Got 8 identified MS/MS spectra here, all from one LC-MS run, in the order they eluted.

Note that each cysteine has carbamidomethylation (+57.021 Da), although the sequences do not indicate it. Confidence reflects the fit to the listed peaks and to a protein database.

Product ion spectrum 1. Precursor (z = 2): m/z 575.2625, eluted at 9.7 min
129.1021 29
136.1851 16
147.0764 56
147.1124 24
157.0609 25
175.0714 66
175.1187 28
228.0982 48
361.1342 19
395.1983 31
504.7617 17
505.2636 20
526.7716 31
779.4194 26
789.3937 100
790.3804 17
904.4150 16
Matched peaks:
y1-H2O: 129.10
a2: 147.08
y1: 147.11
b2-H2O: 157.06
b2: 175.07
b3-H2O: 228.10
b4: 361.13
y7++: 395.20
y7: 789.39
y8: 904.42
Possible peptides: {"SSADPSHAYSK": "90%"}
Mods: none; Elemental formula: C48H72N14O19; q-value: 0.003

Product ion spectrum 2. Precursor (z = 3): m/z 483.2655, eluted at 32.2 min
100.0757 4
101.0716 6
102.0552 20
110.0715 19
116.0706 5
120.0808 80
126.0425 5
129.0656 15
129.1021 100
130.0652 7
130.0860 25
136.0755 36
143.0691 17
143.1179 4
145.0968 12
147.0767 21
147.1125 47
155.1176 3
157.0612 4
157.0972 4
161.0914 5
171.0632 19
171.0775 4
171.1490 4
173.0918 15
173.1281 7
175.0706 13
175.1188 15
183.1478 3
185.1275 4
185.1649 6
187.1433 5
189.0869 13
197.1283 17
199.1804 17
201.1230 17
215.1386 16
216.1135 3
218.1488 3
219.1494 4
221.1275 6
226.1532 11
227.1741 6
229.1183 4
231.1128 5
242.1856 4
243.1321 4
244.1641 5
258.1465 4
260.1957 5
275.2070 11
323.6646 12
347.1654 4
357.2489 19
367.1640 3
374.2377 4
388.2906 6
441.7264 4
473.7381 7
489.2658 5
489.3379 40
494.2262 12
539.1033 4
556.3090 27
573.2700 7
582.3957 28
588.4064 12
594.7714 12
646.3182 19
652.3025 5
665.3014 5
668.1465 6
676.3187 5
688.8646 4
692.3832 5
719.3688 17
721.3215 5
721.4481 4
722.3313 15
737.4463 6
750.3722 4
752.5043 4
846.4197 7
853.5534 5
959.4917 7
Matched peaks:
y1-H2O: 129.10
y1-NH3: 130.09
a2: 147.08
y1: 147.11
b2-H2O: 157.06
b2: 175.07
y2-H2O: 242.19
y2: 260.20
y3: 357.25
y5: 582.40
y7: 752.50
y8: 853.55
Possible peptides: {"SSTTSMTAVPKPLK": "99%"}
Mods: none; Elemental formula: C62H110N16O21S; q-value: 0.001

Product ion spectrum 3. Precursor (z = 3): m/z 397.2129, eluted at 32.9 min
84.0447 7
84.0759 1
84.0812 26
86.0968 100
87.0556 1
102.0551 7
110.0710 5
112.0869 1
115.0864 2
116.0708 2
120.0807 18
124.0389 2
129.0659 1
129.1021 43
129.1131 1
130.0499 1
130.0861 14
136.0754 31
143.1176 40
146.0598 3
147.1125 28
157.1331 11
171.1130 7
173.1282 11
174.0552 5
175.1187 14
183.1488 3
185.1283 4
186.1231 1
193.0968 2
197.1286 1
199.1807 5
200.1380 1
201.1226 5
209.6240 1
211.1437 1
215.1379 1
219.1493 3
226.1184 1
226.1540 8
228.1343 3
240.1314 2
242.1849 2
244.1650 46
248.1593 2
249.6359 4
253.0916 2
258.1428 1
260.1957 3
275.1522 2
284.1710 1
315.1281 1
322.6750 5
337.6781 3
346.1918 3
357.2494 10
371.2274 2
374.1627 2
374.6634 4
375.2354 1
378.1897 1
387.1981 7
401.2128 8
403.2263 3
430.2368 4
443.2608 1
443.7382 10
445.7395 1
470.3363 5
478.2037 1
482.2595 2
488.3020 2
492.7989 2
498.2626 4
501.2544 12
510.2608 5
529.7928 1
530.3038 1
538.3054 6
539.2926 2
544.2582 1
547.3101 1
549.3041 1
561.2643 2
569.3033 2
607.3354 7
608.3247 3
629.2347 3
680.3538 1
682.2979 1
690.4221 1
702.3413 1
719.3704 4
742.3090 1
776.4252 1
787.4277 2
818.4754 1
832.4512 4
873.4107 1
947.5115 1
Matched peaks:
immonium E-H2O: 84.04
immonium K-NH3: 84.08
immonium L/I: 86.10
immonium N: 87.06
immonium E: 102.06
y1-H2O: 129.10
y1-NH3: 130.09
a2: 143.12
y1: 147.11
b2: 171.11
y2: 260.20
y7++: 445.74
y4: 488.30
y8-H2O++: 501.25
y8++: 510.26
y6: 776.43
Possible peptides: {"GLENCKDLLK": "99%"}
Mods: only the fixed ones; Elemental formula: C50H88N14O17S; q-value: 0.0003
Probably co-isolated: IKEQGYILPK, 3+, precursor 396.90. Ions: b2 242.18, y2 244.17, y3 357.25, b3 371.23, b6 719.37, y7 818.48, b7 832.45, y8 947.51

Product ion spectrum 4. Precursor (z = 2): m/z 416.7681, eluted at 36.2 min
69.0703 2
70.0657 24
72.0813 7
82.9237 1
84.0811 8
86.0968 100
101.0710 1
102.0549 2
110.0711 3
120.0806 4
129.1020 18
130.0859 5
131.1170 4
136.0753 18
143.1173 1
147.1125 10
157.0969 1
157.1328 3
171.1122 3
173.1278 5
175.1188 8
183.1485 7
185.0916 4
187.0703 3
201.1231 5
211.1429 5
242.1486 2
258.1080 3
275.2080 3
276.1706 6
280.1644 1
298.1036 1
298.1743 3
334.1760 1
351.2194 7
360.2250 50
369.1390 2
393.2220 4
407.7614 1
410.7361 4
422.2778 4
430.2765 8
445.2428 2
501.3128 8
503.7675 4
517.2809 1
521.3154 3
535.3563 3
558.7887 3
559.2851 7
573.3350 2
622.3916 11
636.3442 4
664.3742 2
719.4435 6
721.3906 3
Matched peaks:
immonium P: 70.07
immonium K-NH3: 84.08
immonium L/I: 86.10
immonium F: 120.08
y1-H2O: 129.10
y1-NH3: 130.09
y1: 147.11
internal PS-CO: 157.10
internal SI-CO: 173.13
a2: 183.15
internal PS: 185.09
internal SI: 201.12
b2: 211.14
y2: 275.21
internal FK: 276.17
b3-H2O: 280.16
b3: 298.17
y6-H2O++: 351.22
y6++: 360.23
precursor-H2O++: 407.76
y3: 422.28
internal PSIF: 445.24
y4: 535.36
internal PSIFK: 573.34
y5: 622.39
y6: 719.44
Possible peptides: {"LPSIFKK": "99%"}
Mods: none; Elemental formula: C41H69N9O9; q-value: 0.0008

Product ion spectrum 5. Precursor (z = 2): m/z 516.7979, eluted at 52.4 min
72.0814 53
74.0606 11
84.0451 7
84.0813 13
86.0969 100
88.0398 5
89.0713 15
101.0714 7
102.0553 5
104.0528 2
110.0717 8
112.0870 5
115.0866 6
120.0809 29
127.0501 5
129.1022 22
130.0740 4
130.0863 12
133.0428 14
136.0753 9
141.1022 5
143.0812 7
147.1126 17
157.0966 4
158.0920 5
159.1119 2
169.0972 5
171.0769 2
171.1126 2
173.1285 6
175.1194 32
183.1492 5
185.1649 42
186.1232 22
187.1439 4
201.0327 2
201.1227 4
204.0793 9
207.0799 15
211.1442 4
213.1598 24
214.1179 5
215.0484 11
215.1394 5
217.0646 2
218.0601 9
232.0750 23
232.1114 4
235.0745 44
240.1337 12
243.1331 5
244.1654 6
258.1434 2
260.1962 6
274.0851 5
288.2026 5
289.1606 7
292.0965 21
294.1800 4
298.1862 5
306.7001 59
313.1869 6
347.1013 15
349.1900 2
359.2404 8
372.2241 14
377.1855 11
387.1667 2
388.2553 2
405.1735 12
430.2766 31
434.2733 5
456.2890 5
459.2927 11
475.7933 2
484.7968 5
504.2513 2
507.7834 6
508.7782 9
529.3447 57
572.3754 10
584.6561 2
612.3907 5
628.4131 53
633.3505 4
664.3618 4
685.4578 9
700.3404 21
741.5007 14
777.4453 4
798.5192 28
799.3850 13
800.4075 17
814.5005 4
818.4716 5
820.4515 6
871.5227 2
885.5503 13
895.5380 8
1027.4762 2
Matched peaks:
immonium V: 72.08
immonium L/I: 86.10
immonium M: 104.05
immonium R-NH3: 112.09
internal AA-CO: 115.09
internal AA: 143.08
y1-NH3: 158.09
b2-CH4SO: 171.08
internal GL: 171.11
y1: 175.12
internal LV-CO: 185.16
a2: 207.08
internal LV: 213.16
b2-H2O: 217.06
b2: 235.07
internal SGL-H2O: 240.13
internal SGL: 258.14
b3-H2O: 274.09
y2: 288.20
b3: 292.10
y3: 359.24
b4-H2O: 387.17
y4: 430.28
y9-H2O++: 434.27
precursor-CH4SO++: 484.80
b5: 504.25
y5: 529.34
y6: 628.41
y7: 741.50
y8: 798.52
y9: 885.55
Possible peptides: {"M[+15.9949]SGLVVAALR": "99%"}
Mods: oxidation on M1; Elemental formula: C44H81N13O13S; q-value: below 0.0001

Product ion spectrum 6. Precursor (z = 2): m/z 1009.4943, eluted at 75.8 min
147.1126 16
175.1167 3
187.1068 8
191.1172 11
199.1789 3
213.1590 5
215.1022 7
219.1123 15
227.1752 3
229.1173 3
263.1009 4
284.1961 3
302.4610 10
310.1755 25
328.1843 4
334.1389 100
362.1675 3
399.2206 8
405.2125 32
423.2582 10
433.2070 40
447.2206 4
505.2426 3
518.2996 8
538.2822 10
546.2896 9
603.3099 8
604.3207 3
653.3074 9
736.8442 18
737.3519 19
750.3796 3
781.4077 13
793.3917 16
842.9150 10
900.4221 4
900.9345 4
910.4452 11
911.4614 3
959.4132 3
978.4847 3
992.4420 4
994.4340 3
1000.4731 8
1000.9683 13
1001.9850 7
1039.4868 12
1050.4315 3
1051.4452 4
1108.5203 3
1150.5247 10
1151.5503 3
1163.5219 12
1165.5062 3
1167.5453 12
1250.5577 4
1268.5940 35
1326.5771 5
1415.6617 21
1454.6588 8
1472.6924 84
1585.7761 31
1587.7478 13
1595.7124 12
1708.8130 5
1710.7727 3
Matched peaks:
y1: 147.11
internal DV-CO: 187.11
a2: 191.12
internal VL: 213.16
internal DV: 215.10
b2: 219.11
internal DI: 229.12
internal FD: 263.10
y2: 310.18
internal DVL: 328.18
b3: 334.14
internal FDV: 362.17
a4: 405.21
y3: 423.26
b4: 433.21
y4: 538.28
b5: 546.29
b6: 603.31
y5: 653.31
y12++: 736.84
y12++ M+1: 737.35
b7: 750.38
y6: 781.41
y13++: 793.39
y14++: 842.92
y15++: 900.42
y7: 910.45
precursor-H2O++: 1000.47
precursor-NH3++: 1000.97
y8: 1039.49
b10: 1108.52
y9-NH3: 1150.52
y9: 1167.55
y10: 1268.59
y11: 1415.66
y12-H2O: 1454.66
y12: 1472.69
y13: 1585.78
b14: 1595.71
b15: 1708.81
Possible peptides: {"AFDVLGFTQEEKDDIYK": "99%"}
Mods: none; Elemental formula: C92H136N20O31; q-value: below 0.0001

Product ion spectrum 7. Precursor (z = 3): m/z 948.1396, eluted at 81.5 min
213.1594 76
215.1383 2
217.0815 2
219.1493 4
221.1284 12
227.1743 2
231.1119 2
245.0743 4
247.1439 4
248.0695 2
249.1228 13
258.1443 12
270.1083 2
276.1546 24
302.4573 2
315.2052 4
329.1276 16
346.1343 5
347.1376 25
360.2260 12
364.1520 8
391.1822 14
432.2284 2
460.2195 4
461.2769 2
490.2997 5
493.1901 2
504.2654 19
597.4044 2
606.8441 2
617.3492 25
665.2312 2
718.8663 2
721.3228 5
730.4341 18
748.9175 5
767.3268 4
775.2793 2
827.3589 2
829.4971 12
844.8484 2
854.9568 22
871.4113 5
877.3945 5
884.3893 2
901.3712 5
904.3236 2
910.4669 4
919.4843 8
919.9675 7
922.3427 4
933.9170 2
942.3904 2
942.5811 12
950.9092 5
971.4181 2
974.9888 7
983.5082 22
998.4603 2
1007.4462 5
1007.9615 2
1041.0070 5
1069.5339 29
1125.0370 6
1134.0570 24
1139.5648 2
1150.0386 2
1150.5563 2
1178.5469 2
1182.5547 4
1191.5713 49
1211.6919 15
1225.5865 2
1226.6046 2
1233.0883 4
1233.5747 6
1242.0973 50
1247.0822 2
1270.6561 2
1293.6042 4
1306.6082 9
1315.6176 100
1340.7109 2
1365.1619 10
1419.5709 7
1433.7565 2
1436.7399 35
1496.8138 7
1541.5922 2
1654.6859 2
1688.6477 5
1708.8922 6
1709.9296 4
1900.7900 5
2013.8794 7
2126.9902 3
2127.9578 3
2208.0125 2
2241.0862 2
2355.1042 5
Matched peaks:
b2: 213.16
internal TD: 217.08
internal VF-CO: 219.15
internal FT-CO: 221.13
internal IL: 227.17
internal FT-H2O: 231.11
internal DE: 245.07
internal VF: 247.14
internal FT: 249.12
y2-H2O: 258.14
internal PGD: 270.11
y2: 276.15
b3: 360.23
internal FTD: 364.15
y3: 391.18
b4: 461.28
internal FTDE: 493.19
y4: 504.27
y5: 617.35
y6: 730.43
y13++: 748.92
y7: 829.50
y15++: 854.96
b8: 877.39
b16-H2O++: 884.39
y16-H2O++: 910.47
y16++: 919.48
b17-NH3++: 942.39
y8: 942.58
b17++: 950.91
y17-NH3++: 974.99
y17++: 983.51
b18-H2O++: 998.46
b18++: 1007.45
y18++: 1041.01
y19++: 1069.53
y20-H2O++: 1125.04
y20++: 1134.06
y21-H2O++: 1182.55
y21++: 1191.57
y11: 1211.69
b22++: 1226.60
y22-H2O++: 1233.09
y22-NH3++: 1233.57
y22++: 1242.10
y23-H2O++: 1306.61
y23++: 1315.62
y12: 1340.71
y24++: 1365.16
y13: 1496.81
y15: 1708.89
b17: 1900.79
b18: 2013.88
b20-H2O: 2208.01
Possible peptides: {"IVFTDEGDQEPDREPGDIVILLDEK": "99%"}
Mods: none; Elemental formula: C124H196N30O46; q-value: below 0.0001

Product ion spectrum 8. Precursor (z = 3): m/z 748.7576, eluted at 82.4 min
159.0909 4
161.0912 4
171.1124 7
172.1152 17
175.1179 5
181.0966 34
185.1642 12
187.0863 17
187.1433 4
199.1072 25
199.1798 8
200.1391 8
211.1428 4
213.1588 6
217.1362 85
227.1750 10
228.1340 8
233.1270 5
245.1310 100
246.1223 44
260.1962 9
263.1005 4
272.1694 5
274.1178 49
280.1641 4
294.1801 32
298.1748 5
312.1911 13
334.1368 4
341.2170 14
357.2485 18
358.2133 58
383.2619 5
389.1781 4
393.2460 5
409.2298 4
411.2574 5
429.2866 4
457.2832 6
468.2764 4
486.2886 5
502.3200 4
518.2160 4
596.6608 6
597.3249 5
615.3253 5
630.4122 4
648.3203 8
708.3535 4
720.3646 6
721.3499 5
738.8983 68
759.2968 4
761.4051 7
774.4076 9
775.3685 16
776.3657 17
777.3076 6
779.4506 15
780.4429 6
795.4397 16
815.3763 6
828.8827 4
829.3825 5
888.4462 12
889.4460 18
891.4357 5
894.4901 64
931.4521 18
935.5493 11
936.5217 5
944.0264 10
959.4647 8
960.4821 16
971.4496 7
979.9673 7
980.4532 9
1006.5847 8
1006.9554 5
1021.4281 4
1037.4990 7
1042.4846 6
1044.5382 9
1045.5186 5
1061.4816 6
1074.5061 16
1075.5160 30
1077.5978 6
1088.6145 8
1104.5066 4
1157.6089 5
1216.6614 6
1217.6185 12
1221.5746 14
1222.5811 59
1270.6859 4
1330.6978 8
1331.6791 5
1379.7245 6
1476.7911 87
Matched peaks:
y3++: 187.14
a2: 217.14
b2: 245.13
y2: 260.20
internal VPT-H2O: 280.16
internal PTI-H2O: 294.18
internal VPT: 298.17
internal PTI: 312.19
b3: 358.21
internal PYQ: 389.18
internal IVPT: 411.26
a4: 429.29
b4: 457.28
y4: 502.32
y5: 630.41
y12++: 738.90
y13++: 795.44
y15++: 894.49
y16++: 944.03
y9: 1088.61
y10: 1216.66
y11: 1379.72
y12: 1476.79
Possible peptides: {"MIIVPTIPYQESELKEILK": "99%"}
Mods: none; Elemental formula: C104H174N22O30S; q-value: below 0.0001

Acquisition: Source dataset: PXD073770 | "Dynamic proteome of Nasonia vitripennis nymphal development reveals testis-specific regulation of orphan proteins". organism=Nasonia vitripennis. The peptides result from digestion with trypsin. Acquisition was done on Q Exactive HF.